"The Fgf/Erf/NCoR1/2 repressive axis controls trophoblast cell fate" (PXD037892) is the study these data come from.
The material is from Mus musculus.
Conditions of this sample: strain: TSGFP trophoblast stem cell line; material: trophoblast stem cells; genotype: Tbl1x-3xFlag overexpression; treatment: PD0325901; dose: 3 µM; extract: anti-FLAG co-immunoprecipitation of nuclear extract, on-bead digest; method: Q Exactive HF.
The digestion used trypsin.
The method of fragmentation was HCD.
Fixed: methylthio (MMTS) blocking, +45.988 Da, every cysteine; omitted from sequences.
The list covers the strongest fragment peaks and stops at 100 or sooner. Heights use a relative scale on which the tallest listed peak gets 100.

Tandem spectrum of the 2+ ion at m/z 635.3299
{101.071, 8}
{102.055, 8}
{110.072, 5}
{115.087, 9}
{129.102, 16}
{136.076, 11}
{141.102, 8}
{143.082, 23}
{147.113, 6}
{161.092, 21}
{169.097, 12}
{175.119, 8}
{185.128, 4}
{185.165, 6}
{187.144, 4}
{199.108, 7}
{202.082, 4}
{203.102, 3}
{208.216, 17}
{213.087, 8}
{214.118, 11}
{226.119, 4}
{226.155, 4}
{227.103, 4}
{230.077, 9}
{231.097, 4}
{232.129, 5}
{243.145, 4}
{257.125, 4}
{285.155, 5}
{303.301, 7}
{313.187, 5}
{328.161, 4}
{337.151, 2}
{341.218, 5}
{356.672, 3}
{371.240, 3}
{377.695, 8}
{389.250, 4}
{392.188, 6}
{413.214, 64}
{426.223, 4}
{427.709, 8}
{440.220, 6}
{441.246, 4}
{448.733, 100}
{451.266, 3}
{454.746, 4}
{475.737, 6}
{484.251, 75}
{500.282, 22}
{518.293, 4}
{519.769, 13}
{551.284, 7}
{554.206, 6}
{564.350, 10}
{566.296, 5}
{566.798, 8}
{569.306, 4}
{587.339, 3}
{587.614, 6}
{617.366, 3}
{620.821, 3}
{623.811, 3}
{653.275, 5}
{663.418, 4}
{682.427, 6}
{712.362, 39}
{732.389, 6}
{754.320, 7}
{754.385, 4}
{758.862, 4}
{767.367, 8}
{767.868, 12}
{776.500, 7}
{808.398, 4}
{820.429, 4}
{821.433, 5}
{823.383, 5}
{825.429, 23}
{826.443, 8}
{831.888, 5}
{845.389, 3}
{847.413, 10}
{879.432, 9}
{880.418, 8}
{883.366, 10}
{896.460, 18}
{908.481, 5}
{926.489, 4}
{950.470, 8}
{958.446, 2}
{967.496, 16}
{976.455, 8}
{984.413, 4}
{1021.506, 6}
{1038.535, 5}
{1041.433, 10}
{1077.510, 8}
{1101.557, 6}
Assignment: LAQQQANAAAAAAA
How sure: probable
Lower-ranked matches: none in contention
Elemental formula: C52H88N18O19 | Monoisotopic mass: 1268.6473 Da | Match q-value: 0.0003 | Source protein: F-box-like/WD repeat-containing protein TBL1X (Tbl1x, Q9QXE7) | Protein positions: 103-116 | Organism: Mus musculus | Neutral mass: 1268.645 Da | Residues the ladder does not order: L1-A2, A6-N7
Explained peaks: 101.071 [imm. Q] | 143.082 [y2-H2O] | 161.092 [y2] | 185.128 [b2] | 214.118 [y3-H2O] | 232.129 [y3] | 285.155 [y4-H2O] | 313.187 [b3] | 441.246 [b4] | 569.306 [b5] | 754.385 [b7] | 808.398 [b8-NH3] | 825.429 [b8] | 879.432 [b9-NH3] | 896.460 [b9] | 950.470 [b10-NH3] | 967.496 [b10] | 1021.506 [b11-NH3] | 1038.535 [b11]